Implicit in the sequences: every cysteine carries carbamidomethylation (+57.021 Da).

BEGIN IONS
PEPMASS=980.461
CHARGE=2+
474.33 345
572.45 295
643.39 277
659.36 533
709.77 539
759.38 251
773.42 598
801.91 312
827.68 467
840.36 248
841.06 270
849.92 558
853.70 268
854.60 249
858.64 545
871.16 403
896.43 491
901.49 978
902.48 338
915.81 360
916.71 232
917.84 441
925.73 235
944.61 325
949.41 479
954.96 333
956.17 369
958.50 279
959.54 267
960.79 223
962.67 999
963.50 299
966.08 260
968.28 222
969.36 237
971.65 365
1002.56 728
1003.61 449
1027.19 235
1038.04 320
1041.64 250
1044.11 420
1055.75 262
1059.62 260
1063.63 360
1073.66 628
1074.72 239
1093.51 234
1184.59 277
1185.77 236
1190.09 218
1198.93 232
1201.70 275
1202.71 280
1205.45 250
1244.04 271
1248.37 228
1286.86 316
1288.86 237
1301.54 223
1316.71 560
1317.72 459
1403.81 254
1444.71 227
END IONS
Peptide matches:
1. LMTGLQDQATGANGGAGGAGGR - 90%
Chemical formula: C77H130N28O30S
Cleavages seen: 10 of 21
Organism: Chlamydomonas reinhardtii
Residues the ladder does not order: L1-M2, T3-L5, G11-A12, G14-A16, G17-R22
Peaks accounted for: 474.33 y_6 | 659.36 y_9 | 759.38 b_7 | 773.42 y_10 | 858.64 y_20 2+ | 901.49 y_12 | 902.48 y_12 13C | 958.50 b_9 | 971.65 parent-H2O 2+ | 1002.56 y_13 | 1003.61 y_13 13C | 1041.64 b_10-H2O | 1059.62 b_10 | 1073.66 y_14 | 1074.72 y_14 13C | 1184.59 y_15-NH3 | 1185.77 y_15-NH3 13C | 1201.70 y_15 | 1316.71 y_16 | 1317.72 y_16 13C | 1444.71 y_17

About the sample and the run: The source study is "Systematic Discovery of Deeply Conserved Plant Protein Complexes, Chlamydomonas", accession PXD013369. Organism(s): Chlamydomonas reinhardtii. Sample details: run type: fraction series; strain: UTEX 2337 (cell wall-less); material: whole cells; extract: nuclear extract (CelLytic PN kit); method: size exclusion fractionation (BioSep-SEC-s4000), Orbitrap Fusion; fraction: 34. Peptides were produced with trypsin as the protease. Expect fragment mass errors of up to 0.5 m/z.